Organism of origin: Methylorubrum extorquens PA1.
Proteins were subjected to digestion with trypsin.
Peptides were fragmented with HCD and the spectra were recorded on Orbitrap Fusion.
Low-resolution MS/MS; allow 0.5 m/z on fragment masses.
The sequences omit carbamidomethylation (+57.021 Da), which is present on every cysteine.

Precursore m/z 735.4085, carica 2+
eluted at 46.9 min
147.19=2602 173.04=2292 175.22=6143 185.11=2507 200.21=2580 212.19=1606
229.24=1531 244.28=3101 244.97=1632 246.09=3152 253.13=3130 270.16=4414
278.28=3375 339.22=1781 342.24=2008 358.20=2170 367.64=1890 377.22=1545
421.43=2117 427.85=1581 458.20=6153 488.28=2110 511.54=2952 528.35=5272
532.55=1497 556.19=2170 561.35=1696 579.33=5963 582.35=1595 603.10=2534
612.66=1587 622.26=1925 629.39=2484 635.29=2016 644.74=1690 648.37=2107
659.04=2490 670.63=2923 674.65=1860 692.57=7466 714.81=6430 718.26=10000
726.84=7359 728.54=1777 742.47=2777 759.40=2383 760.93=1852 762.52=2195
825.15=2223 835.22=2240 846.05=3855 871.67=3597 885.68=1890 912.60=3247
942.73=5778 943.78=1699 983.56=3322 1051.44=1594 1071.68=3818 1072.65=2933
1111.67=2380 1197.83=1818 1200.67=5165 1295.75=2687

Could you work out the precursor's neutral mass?
Subtract 1.00728 from the m/z and multiply the result by 2: 1468.802 Da.

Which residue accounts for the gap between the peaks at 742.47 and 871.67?
Difference 129.20, in line with glutamate (E) (residue mass 129.04).

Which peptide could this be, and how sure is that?
LREEAELAAQLAR - 0.99

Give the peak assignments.
- 175.22: y1
- 229.24: y2-NH3
- 246.09: y2
- 253.13: b2-NH3
- 270.16: b2
- 342.24: y3-NH3
- 421.43: b7^2
- 528.35: b4
- 582.35: b5-NH3
- 629.39: y6
- 648.37: b12^2
- 726.84: p-H2O^2
- 728.54: b6
- 742.47: y7
- 871.67: y8
- 912.60: b8
- 942.73: y9
- 943.78: y9 13C
- 983.56: b9
- 1071.68: y10
- 1072.65: y10 13C
- 1111.67: b10
- 1200.67: y11
- 1295.75: b12

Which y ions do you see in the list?
y1, y2, y6, y7, y8, y9, y10 and y11.

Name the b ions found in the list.
b2, b4, b6, b7, b8, b9, b10 and b12.

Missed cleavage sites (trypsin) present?
The count is 1, after R2.

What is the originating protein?
Uncharacterized protein (KEC54_22240, A0A1P8QPV4), residues 76 to 88.